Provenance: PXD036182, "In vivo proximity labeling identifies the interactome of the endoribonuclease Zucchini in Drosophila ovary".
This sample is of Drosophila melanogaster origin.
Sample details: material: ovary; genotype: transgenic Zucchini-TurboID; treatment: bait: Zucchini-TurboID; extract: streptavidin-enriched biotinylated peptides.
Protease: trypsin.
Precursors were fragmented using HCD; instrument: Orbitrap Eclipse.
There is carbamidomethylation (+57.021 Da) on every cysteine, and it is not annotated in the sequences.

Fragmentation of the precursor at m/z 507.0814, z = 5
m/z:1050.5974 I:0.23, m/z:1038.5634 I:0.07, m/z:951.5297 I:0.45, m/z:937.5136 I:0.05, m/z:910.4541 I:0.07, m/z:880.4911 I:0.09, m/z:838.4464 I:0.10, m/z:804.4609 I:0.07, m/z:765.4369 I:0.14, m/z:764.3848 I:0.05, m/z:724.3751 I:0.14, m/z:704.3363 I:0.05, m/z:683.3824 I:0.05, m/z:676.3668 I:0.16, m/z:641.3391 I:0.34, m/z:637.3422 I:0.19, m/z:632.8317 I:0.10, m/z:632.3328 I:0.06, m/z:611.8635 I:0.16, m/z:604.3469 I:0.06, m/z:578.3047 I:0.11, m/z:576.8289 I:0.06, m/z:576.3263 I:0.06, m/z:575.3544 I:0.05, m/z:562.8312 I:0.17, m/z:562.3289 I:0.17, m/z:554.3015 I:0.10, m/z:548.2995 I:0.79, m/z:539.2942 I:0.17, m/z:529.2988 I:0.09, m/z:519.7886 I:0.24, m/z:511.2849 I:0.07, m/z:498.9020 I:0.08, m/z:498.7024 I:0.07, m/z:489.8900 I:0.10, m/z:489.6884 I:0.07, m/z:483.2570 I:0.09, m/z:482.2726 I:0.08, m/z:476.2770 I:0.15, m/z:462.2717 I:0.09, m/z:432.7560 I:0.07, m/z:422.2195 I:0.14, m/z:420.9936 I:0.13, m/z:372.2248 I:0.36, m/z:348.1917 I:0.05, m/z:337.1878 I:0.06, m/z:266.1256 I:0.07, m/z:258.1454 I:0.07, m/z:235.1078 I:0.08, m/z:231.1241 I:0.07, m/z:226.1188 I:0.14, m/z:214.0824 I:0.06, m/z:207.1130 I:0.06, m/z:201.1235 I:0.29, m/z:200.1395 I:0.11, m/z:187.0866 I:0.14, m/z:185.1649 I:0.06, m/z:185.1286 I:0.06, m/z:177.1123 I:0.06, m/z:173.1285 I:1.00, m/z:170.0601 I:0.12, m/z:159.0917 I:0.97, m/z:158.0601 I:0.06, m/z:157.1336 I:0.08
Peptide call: SIAKEFKYALVWGSSVKHQPQK
Probability correct: 99%
Calculated mass: 2530.3696 Da
Error: +0.4 ppm
Bonds covered: 13 of 21
Taxon: Drosophila melanogaster
Order taken from the database: S1-I2, A3-E5, Y8-A9, G13-S14, H18-Q19, P20-K22
Marked peaks: int(IA-CO) 157.13, imm(W) 159.09, a2 173.13, int(IA) 185.13, int(AK) 200.14, b2 201.12, int(YA-CO) 207.11, int(QP) 226.12, int(YA) 235.11, y2-NH3 258.15, int(HQ) 266.13, int(YAL) 348.19, y3 372.22, y7 2+ 432.76, y8 2+ 476.28, y4-H2O 482.27, y4-NH3 483.26, b5-H2O 511.28, b9 2+ 519.79, b5 529.30, y10-H2O 2+ 539.29, y10 2+ 548.30, b10 2+ 576.33, b10 2+ isotope 576.83, y11-H2O 2+ 632.33, y11-NH3 2+ 632.83, y5 637.34, y11 2+ 641.34, b6 676.37, y6 765.44, b7 804.46, y8 951.53, b9 1038.56